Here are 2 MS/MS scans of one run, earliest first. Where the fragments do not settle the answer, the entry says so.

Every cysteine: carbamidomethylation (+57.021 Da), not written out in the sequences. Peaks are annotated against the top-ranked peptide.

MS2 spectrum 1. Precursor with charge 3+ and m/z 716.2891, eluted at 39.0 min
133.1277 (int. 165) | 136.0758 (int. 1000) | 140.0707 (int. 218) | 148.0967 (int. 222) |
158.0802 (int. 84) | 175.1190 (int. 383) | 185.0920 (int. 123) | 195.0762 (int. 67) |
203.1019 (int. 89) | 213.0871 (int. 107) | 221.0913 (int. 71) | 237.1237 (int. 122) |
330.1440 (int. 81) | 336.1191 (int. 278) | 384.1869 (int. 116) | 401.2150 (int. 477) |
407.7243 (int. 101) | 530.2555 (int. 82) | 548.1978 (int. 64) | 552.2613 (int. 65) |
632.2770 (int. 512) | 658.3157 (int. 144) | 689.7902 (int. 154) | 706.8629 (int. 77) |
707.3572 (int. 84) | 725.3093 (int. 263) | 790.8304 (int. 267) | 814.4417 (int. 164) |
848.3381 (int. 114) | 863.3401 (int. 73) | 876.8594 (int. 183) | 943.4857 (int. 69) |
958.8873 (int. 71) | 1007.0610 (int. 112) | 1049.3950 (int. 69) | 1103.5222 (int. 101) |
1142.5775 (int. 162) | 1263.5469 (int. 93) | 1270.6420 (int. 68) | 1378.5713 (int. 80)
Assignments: -
Potential peptides: none found
Neutral mass: 2145.845 Da

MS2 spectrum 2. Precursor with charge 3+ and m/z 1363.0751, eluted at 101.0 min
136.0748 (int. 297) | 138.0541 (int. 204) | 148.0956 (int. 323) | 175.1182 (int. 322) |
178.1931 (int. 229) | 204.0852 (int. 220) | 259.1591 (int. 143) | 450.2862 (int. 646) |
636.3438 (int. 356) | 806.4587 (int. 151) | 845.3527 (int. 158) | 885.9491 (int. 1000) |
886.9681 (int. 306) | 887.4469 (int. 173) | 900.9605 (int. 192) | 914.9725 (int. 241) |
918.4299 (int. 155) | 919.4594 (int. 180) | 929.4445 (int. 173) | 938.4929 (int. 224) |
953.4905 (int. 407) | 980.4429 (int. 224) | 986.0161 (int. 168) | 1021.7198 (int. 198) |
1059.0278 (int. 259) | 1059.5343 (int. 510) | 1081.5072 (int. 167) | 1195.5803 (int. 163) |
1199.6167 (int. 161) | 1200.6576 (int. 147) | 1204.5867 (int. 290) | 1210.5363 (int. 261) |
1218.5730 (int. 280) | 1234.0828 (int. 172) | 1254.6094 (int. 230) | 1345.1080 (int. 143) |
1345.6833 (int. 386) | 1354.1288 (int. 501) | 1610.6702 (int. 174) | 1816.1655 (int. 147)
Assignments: -
Potential peptides: unassigned
Neutral mass: 4086.203 Da

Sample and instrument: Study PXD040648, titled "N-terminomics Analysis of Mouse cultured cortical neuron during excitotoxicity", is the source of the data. Sample species: Mus musculus. Conditions of this sample: strain: C57BL/6; material: primary cortical neurons (embryonic, 7 days in vitro); medium: neurobasal medium with B27; extract: N-terminal peptide enrichment (TAILS); fraction: fraction 1. Proteins were proteolysed with trypsin. Mass spectrometer: LTQ Orbitrap. Fragmentation method: HCD.